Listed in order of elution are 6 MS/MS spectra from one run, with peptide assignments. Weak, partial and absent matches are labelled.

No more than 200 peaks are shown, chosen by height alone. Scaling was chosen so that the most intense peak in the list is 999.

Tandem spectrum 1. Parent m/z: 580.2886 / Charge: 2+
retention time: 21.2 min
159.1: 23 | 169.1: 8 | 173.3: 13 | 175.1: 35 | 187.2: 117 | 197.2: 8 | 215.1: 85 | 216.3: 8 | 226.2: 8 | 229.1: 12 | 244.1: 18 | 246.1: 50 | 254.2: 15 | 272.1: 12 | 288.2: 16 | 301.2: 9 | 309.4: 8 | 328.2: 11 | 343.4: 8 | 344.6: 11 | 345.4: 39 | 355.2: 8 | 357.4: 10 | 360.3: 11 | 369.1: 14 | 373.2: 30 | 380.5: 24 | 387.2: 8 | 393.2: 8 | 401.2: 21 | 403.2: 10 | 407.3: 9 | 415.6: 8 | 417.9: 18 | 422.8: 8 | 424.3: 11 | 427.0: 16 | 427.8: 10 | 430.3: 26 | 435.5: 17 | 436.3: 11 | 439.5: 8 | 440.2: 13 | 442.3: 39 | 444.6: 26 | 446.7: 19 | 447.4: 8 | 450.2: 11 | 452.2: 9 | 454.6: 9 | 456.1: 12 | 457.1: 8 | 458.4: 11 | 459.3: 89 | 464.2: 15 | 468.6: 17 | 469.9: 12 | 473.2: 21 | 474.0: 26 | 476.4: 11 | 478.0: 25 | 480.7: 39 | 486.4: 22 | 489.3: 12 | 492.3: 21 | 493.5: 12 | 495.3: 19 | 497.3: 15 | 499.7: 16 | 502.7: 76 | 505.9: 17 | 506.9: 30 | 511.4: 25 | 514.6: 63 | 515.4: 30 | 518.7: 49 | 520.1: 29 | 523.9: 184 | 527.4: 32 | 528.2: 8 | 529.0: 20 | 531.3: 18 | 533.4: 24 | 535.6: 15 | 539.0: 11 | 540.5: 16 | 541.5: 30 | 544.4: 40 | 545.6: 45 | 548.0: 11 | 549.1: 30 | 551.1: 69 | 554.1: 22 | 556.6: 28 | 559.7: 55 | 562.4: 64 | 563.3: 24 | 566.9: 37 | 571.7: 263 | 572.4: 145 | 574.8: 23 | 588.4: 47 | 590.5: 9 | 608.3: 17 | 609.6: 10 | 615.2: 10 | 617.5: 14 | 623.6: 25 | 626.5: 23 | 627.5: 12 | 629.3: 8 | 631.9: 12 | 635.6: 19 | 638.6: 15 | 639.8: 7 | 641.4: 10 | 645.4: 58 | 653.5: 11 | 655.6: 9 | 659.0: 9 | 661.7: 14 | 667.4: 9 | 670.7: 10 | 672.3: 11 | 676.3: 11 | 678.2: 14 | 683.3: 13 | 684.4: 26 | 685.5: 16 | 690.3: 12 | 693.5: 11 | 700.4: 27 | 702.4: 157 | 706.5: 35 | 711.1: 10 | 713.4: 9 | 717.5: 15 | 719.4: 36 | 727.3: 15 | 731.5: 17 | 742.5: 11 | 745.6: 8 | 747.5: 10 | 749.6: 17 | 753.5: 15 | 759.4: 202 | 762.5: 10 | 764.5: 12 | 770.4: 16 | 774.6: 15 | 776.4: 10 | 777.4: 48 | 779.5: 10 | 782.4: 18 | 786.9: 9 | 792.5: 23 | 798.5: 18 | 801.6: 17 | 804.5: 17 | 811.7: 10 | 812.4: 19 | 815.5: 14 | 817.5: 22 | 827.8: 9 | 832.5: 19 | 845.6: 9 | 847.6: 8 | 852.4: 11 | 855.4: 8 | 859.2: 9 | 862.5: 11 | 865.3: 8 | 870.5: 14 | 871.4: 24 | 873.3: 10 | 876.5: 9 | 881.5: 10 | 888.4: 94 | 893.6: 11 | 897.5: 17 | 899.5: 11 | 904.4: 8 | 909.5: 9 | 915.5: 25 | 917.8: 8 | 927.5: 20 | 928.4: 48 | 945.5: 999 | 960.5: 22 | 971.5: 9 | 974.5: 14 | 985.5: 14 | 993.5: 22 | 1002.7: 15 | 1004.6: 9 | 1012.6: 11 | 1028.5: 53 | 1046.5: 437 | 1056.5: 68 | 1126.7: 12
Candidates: unidentified

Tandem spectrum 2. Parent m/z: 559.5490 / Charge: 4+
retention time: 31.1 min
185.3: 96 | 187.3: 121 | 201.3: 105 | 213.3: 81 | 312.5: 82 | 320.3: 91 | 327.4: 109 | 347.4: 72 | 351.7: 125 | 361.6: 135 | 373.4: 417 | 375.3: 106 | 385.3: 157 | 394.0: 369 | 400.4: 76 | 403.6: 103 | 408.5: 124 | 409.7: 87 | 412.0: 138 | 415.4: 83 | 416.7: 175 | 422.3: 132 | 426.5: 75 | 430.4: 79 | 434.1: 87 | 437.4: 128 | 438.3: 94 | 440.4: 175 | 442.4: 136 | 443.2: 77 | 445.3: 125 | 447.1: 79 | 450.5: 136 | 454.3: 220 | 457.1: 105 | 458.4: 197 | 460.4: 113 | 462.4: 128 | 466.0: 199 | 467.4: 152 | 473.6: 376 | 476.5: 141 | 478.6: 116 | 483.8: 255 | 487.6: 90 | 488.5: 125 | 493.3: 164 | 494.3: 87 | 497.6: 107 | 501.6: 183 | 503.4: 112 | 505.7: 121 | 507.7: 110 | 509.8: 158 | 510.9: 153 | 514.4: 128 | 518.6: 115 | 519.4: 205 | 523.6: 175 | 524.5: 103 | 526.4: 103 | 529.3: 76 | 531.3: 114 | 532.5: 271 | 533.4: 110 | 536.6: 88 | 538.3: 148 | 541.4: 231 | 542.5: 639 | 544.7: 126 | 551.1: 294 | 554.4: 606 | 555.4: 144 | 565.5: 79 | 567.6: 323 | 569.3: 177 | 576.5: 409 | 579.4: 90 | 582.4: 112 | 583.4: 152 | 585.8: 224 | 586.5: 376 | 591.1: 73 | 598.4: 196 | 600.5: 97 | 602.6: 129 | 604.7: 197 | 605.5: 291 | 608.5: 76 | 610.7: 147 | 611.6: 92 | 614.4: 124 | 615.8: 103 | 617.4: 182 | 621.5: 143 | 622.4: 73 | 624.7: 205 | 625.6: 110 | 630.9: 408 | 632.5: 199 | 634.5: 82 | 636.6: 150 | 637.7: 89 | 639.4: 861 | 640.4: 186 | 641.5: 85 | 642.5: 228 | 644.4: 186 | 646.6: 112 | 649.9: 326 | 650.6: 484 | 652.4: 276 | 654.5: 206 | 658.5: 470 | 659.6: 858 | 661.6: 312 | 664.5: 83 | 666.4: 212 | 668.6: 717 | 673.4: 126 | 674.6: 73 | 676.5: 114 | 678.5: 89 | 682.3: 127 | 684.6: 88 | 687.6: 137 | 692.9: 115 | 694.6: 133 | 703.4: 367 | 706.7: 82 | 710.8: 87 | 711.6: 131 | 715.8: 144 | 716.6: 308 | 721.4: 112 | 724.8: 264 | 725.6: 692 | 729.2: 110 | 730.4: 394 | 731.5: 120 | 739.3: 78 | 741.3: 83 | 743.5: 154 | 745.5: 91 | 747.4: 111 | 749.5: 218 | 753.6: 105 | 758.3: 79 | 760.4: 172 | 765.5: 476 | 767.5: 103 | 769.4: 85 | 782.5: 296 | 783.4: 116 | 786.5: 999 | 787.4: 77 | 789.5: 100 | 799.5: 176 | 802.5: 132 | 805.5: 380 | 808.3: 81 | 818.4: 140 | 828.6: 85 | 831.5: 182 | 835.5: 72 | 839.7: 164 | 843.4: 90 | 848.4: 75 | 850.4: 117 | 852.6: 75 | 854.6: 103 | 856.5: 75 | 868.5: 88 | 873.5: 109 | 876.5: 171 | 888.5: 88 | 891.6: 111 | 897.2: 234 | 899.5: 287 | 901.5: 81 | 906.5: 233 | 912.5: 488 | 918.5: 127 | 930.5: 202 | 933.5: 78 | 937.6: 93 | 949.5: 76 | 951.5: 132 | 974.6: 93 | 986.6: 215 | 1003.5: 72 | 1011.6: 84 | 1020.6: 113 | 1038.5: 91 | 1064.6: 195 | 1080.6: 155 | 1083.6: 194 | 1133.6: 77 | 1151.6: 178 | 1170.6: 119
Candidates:
  RWKDYTTISPSLFGQHVAK as its M+1 isotope (confident, 99%)
Peak assignments: 786.5 = y7 | 639.4 = y6 | 659.6 = b11-H2O++ | 668.6 = b11++ | 542.5 = y10++ | 576.5 = b9++ | 394.0 = y7++ | 899.5 = y8 | 642.5 = y12++ | 454.3 = y4 | 749.5 = b5 | 986.6 = y9 | 1064.6 = b8 | 1083.6 = y10 | 640.4 = y6 isotope | 1151.6 = b9 | 743.5 = y14++ | 951.5 = b7 | 1170.6 = y11 | 850.4 = b6 | 582.4 = y5 | 565.5 = y5-NH3 | 933.5 = b7-H2O | 1133.6 = b9-H2O | 787.4 = y7 isotope

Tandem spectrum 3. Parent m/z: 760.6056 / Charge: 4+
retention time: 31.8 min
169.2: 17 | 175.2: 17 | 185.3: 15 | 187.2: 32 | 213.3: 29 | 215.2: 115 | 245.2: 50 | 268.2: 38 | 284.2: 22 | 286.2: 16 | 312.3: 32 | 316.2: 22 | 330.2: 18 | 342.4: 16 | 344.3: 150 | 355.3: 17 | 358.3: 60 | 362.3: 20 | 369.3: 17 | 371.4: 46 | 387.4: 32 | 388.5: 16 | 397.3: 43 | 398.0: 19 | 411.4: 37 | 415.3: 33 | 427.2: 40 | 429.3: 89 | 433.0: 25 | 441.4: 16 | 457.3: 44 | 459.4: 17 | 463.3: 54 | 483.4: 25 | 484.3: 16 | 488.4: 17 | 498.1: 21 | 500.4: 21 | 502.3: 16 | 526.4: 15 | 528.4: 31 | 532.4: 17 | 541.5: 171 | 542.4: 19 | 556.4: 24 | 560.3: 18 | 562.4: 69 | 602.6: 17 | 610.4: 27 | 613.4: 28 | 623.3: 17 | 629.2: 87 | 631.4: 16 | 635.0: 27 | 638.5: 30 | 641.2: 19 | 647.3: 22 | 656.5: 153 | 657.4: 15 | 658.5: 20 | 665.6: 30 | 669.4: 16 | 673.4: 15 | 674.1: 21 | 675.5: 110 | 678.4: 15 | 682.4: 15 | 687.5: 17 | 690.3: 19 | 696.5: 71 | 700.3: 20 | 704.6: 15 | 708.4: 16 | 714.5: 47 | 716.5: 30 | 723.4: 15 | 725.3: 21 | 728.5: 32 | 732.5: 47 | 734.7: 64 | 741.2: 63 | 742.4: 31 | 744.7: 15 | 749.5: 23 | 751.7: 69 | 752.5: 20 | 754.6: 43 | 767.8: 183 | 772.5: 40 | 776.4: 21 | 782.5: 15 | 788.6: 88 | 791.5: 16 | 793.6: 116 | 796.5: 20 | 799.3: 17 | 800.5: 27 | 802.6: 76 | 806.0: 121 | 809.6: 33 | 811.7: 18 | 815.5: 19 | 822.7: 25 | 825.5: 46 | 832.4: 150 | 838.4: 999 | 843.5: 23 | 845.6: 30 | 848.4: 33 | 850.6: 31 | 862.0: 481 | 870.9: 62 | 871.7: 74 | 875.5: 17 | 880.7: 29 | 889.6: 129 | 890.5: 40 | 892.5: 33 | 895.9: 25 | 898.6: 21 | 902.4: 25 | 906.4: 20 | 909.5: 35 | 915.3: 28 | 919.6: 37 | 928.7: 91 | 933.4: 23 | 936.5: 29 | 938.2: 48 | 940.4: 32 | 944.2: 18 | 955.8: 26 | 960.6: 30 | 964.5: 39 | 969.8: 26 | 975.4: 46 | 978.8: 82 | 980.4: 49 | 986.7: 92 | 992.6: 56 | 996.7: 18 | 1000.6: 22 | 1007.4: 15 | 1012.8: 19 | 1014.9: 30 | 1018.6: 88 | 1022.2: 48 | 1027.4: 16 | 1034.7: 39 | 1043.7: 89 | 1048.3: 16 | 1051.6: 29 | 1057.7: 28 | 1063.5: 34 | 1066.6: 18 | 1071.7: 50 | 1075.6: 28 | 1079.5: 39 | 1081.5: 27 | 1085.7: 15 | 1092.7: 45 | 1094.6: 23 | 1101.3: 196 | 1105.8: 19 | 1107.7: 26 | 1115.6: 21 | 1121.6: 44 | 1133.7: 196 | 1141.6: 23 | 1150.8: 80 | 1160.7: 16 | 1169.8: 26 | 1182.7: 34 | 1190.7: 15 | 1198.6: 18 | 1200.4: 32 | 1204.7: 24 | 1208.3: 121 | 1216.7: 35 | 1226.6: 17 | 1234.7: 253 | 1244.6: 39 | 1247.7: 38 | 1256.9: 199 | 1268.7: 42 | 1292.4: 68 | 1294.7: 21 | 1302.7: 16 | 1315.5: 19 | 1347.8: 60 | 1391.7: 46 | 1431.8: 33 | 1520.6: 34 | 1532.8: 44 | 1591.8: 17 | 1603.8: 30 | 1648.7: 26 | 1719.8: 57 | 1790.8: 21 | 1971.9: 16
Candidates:
  VDEIAPDVDETDHATYFEQAHN[Deamidated]GIPVR (confident, 98%)
Peak assignments: 838.4 = y22+++ | 862.0 = y23+++ or y15-H2O++ | 1256.9 = y22++ | 1101.3 = y19++ | 767.8 = y20+++ | 541.5 = y5 | 656.5 = y6 | 344.3 = b3 | 806.0 = y21+++ | 1208.3 = y21++ | 793.6 = y7 | 215.2 = b2 | 928.7 = y16++ | 429.3 = a4 | 1043.7 = y18++ | 978.8 = y17++ | 1150.8 = y20++ | 802.6 = y14++ | 992.6 = y9 | 371.4 = y3 | 457.3 = b4 | 1121.6 = y10 | 754.6 = b14++ | 1268.7 = y11 | 1431.8 = y12 | 187.2 = a2 | 528.4 = b5 | 1603.8 = y14 | 638.5 = y6-H2O | 316.2 = a3 | 542.4 = y5 isotope | 657.4 = y6 isotope

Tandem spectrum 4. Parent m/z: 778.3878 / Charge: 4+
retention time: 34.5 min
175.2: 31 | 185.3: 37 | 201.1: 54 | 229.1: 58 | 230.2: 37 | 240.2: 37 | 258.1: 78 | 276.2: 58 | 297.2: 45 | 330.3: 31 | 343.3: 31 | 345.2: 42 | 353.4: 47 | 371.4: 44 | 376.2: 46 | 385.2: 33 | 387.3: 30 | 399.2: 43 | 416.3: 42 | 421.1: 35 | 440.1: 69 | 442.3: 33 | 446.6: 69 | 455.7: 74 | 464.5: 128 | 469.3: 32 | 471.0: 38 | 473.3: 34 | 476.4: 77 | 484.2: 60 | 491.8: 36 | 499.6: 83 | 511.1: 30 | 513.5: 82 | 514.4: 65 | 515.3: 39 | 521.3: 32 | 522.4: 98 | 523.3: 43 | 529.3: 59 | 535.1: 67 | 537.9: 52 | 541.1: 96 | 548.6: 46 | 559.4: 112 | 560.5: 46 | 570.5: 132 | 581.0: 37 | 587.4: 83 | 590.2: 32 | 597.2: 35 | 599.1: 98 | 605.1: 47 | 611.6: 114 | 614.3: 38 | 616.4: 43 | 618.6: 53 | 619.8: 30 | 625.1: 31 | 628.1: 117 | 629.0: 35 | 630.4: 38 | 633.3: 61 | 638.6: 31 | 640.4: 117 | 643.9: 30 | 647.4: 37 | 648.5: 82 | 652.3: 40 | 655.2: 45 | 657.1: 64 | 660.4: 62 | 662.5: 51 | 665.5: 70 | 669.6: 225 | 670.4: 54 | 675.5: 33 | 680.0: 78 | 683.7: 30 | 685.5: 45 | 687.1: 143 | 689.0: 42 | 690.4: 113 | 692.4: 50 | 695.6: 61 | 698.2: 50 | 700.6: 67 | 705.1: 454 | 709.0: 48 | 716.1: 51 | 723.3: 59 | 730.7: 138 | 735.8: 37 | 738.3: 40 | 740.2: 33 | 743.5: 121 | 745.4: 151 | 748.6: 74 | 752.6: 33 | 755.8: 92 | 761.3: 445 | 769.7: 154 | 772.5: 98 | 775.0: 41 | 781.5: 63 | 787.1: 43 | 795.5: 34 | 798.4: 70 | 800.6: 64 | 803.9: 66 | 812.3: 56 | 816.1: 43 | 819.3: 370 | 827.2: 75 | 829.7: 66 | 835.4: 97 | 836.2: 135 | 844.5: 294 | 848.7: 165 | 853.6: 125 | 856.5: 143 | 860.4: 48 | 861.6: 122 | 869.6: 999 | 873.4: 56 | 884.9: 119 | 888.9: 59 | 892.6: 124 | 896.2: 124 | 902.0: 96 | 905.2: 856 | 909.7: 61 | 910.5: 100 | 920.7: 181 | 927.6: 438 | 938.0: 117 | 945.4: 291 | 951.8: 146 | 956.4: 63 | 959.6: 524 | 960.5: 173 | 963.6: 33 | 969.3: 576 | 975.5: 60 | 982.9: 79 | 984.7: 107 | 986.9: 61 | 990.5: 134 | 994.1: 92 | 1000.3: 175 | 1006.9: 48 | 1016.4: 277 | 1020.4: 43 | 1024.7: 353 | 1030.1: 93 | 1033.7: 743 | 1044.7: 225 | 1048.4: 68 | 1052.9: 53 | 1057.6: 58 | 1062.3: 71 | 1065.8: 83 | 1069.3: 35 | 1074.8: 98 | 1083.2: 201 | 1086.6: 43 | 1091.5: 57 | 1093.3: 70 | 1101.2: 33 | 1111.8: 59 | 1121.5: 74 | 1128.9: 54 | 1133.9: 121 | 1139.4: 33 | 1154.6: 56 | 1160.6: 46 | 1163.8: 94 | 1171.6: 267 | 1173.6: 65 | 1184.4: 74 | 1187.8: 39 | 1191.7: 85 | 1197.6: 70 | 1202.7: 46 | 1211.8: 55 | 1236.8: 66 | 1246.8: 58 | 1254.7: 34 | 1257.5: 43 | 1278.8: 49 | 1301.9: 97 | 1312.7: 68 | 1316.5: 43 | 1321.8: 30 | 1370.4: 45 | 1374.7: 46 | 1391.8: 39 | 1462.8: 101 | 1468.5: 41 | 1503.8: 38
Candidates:
  KAEETGEVTVEQATDIATGVENRYIETR as its M+1 isotope (confident, 98%)
Peak assignments: 869.6 = y15++ | 905.2 = y16++ | 1033.7 = y18++ | 969.3 = y17++ | 705.1 = y12++ | 927.6 = b9-H2O or y25+++ | 819.3 = y14++ | 1024.7 = y18-H2O++ | 844.5 = b8 | 1044.7 = b10 | 669.6 = y11++ | 1083.2 = y19++ | 745.4 = b7 | 687.1 = b13++ | 896.2 = y16-H2O++ | 1133.9 = y20++ | 884.9 = y24+++ | 559.4 = b5 | 1301.9 = b12 | 587.4 = b11++ | 1173.6 = b11 | 276.2 = y2 | 560.5 = b5 isotope | 616.4 = b6 | 175.2 = y1 | 387.3 = y3-H2O

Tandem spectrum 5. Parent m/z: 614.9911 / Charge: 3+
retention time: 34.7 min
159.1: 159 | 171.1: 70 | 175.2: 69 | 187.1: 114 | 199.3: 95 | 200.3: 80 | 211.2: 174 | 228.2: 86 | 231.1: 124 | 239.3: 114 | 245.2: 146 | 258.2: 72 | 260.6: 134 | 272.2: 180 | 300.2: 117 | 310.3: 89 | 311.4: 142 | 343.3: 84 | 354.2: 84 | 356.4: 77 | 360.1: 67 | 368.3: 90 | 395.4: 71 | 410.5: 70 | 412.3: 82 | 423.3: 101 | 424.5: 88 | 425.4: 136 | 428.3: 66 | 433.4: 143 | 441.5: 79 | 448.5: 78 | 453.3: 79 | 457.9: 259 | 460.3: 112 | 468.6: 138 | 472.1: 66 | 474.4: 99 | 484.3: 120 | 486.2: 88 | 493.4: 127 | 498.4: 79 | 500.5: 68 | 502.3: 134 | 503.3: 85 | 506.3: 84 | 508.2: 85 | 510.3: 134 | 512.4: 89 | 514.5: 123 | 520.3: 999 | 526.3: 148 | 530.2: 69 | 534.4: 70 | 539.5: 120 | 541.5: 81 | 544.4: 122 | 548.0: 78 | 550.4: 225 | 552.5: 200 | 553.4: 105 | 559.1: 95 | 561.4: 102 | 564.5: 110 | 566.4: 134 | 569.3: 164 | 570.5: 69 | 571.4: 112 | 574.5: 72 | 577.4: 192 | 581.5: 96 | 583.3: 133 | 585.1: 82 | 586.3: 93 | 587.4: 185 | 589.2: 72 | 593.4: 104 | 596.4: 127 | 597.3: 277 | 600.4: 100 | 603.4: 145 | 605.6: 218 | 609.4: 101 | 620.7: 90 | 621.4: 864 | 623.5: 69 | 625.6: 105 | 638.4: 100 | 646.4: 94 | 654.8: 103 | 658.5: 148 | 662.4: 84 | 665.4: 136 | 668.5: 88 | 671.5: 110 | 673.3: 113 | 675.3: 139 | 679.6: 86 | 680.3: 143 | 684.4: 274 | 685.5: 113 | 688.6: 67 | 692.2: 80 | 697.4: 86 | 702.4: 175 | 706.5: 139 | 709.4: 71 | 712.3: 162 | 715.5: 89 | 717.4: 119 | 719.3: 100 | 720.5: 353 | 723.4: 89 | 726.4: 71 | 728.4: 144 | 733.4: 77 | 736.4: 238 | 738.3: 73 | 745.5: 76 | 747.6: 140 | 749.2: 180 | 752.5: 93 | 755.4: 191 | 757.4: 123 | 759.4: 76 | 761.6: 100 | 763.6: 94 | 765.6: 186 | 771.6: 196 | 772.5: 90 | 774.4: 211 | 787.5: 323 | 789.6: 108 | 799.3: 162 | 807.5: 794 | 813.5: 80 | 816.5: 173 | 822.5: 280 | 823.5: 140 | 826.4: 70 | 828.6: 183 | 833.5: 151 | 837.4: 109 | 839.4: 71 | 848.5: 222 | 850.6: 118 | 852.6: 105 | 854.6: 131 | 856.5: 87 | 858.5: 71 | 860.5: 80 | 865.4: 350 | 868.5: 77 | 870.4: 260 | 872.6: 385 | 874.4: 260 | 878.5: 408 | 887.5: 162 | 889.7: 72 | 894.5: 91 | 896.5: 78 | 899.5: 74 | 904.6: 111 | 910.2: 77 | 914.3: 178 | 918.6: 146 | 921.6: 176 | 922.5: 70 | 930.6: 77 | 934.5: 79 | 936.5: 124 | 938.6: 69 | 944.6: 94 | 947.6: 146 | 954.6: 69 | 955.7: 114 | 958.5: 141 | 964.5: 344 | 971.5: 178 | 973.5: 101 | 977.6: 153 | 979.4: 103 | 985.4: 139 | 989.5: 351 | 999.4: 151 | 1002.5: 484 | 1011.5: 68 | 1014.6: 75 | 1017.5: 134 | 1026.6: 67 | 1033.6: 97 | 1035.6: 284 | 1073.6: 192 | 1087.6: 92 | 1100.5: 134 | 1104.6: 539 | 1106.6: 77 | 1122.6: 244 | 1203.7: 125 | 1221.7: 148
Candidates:
  WLLAHDEVASVTPTFR as its M+1 isotope (confident, 99%)
Peak assignments: 520.3 = y4 | 621.4 = b5 or y5 | 807.5 = y7 | 1104.6 = b10-H2O | 878.5 = y8 | 720.5 = y6 | 865.4 = b7 | 964.5 = b8 | 1035.6 = b9 | 1122.6 = b10 | 736.4 = b6 | 828.6 = y15++ | 272.2 = a2 | 159.1 = Imm-W | 977.6 = y9 | 1221.7 = y11 or b11 | 603.4 = b5-H2O or y5-H2O | 311.4 = b5++ or y5++ | 502.3 = y4-H2O | 484.3 = b4 | 300.2 = b2 | 423.3 = y3 | 715.5 = y13++ | 860.5 = y8-H2O | 1106.6 = y10 | 175.2 = y1

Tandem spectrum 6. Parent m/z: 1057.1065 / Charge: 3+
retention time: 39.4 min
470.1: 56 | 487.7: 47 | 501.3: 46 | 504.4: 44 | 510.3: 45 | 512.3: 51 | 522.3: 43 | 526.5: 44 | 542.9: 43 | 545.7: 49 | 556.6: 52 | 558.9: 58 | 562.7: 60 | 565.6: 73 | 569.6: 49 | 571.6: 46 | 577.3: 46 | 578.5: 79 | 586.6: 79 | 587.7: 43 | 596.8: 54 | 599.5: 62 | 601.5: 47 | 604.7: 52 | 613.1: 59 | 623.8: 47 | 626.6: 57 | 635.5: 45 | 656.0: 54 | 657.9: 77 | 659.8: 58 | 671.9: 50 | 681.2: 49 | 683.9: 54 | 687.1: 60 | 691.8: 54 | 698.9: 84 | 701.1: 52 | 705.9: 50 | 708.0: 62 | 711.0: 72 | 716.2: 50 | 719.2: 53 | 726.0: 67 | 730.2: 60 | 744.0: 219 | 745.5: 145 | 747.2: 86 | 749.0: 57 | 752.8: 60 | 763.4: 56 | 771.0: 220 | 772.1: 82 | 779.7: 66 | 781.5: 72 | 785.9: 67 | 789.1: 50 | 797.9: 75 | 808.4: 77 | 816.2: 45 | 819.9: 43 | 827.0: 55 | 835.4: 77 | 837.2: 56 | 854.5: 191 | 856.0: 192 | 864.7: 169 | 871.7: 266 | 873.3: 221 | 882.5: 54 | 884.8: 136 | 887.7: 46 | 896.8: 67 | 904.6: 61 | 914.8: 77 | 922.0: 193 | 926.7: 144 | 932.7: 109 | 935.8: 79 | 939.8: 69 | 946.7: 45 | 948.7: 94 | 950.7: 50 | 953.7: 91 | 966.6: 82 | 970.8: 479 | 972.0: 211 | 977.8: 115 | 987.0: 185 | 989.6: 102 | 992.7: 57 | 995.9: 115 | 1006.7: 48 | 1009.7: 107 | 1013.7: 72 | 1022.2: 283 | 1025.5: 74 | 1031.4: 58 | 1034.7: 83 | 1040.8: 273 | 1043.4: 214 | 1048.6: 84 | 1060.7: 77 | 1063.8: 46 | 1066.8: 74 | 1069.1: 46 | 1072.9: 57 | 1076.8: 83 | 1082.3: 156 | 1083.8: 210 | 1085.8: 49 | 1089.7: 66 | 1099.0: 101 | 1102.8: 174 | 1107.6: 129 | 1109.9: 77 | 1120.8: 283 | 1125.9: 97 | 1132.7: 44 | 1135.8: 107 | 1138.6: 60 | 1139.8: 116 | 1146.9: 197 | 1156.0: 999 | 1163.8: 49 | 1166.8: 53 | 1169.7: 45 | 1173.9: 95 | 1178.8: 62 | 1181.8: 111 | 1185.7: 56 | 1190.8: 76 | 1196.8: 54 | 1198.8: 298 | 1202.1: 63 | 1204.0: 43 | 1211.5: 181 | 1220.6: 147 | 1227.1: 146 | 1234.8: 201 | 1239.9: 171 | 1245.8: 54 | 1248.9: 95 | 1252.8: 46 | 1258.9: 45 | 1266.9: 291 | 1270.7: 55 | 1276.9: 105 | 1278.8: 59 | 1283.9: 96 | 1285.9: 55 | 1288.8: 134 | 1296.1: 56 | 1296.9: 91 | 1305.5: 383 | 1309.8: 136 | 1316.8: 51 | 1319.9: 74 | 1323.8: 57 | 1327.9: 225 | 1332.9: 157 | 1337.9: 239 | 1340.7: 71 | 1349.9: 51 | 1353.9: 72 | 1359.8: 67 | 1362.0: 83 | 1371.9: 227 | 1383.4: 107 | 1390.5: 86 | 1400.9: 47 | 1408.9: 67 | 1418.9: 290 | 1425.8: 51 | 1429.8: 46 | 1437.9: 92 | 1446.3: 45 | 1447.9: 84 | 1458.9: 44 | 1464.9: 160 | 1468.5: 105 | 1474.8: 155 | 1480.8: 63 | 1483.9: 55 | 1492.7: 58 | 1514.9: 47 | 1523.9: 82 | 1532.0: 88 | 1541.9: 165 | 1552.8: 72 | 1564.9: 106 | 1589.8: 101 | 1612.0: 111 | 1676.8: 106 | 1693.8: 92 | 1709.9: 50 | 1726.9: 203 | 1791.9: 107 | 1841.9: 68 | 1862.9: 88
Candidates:
  EAGQSSGEGEGMWADSDFEDLVQYNDGFK as its M+1 isotope (confident, 99%)
Peak assignments: 970.8 = y8 | 1305.5 = y23++ | 1198.8 = y10 | 1120.8 = b12 | 871.7 = y7 | 1327.9 = y11 | 1083.8 = y9 | 1474.8 = b15-H2O or y12 | 1288.8 = b13-H2O | 1181.8 = y10-NH3 | 932.7 = b10 | 1276.9 = y22++ | 989.6 = b11 | 1589.8 = y13 | 953.7 = y8-NH3 | 747.2 = b15++ | 1034.7 = b20-H2O++ | 1066.8 = y9-NH3 | 1841.9 = b18 | 599.5 = b7-H2O | 1492.7 = b15

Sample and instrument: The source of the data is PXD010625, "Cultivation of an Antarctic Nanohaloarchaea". Sample details: run type: fraction series; organism: Candidatus Nanohaloarchaeum antarcticus with Halorubrum lacusprofundi (enrichment co-culture); material: cells (whole cell protein extract); extract: SDS-PAGE gel slice, in-gel trypsin digest; fraction: gel slice below 52 kDa. enzyme=trypsin. Spectra were acquired on Orbitrap Fusion Lumos. MS2 resolution: low (0.5 m/z tolerance).